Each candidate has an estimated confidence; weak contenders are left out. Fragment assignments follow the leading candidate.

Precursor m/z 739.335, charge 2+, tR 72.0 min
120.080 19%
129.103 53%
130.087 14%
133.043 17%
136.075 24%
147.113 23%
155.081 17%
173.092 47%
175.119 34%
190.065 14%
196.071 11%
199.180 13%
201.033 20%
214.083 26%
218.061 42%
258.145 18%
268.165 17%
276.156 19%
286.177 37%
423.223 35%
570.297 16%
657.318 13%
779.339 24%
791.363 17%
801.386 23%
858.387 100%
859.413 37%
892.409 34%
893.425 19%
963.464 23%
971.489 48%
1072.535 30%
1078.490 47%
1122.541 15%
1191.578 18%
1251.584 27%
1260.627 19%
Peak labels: 147.113 y1; 276.156 y2; 423.223 y3; 570.297 y4; 657.318 y5; 801.386 y7; 858.387 y8; 971.489 y9; 1072.535 y10; 1260.627 y12; 218.061 b2; 129.103 y1-H2O; 130.087 y1-NH3; 258.145 y2-H2O; 190.065 a2; 120.080 F immonium; 133.043 C(cam) immonium
Candidate peptides:
- GC(cam)STTLGGSSFFEK, secure
Mods: carbamidomethylation on C2 | Molecular formula: C63H96N16O23S | Theoretical neutral mass: 1476.6555 Da | Explained intensity: 50% | Bonds covered: 10 of 13 | Observed mass: 1476.655 Da | Residues whose order the peaks leave open: G1-C2, S3-T4, G8-S9

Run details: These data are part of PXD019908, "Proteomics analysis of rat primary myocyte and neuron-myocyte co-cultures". In terms of species, the sample is from Rattus norvegicus. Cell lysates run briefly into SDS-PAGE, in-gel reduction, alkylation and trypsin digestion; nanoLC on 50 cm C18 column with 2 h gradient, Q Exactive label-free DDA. Conditions of this sample: material: neonatal cardiomyocyte and sympathetic neuron co-culture cells; treatment: co-culture with sympathetic stellate neurons. The peptides result from digestion with trypsin. Acquisition instrument: Q Exactive.